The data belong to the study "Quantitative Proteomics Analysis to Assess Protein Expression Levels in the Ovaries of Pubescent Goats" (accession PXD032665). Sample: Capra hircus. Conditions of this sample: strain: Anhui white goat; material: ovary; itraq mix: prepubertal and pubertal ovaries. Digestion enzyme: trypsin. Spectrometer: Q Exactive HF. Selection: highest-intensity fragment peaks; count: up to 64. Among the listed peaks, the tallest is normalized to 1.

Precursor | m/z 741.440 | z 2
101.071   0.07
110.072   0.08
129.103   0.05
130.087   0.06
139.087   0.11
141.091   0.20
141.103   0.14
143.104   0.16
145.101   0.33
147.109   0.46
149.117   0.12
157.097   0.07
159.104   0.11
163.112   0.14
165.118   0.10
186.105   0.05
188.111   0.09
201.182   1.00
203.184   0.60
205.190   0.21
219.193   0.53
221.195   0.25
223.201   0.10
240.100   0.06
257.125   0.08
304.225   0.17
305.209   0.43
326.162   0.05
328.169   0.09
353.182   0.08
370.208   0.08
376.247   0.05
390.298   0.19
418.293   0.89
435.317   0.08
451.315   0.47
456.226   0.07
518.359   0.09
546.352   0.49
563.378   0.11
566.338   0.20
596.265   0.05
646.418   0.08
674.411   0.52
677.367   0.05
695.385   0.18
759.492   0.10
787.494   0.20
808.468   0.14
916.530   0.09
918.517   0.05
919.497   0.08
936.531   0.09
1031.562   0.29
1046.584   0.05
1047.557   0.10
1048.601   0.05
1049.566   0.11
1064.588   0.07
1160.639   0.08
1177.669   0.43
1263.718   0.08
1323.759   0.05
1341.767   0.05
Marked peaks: 451.315 is y1 +K[iTRAQ8plex] | 566.338 is y2 +D | 695.385 is y3 +E | 808.468 is y4 +L | 936.531 is y5 +Q | 1064.588 is y6 +Q | 418.293 is b1 +[iTRAQ8plex]-L | 546.352 is b2 +Q | 674.411 is b3 +Q | 787.494 is b4 +L | 916.530 is b5 +E | 1031.562 is b6 +D | 677.367 is y3-H2O | 918.517 is y5-H2O | 919.497 is y5-NH3 | 1046.584 is y6-H2O | 1047.557 is y6-NH3 | 390.298 is a1 | 518.359 is a2 | 646.418 is a3 | 370.208 is int(QQL) | 101.071 is immonium Q | 305.209 is whole tag
Possible identities: {"[iTRAQ8plex]-LQQLEDK[iTRAQ8plex]": "99%"}
Mods: an iTRAQ 8-plex tag on the N-terminus and an iTRAQ 8-plex tag on K7
Matched intensity: 42%
Cleavages seen: 6 of 6
Stretches of unproven order: none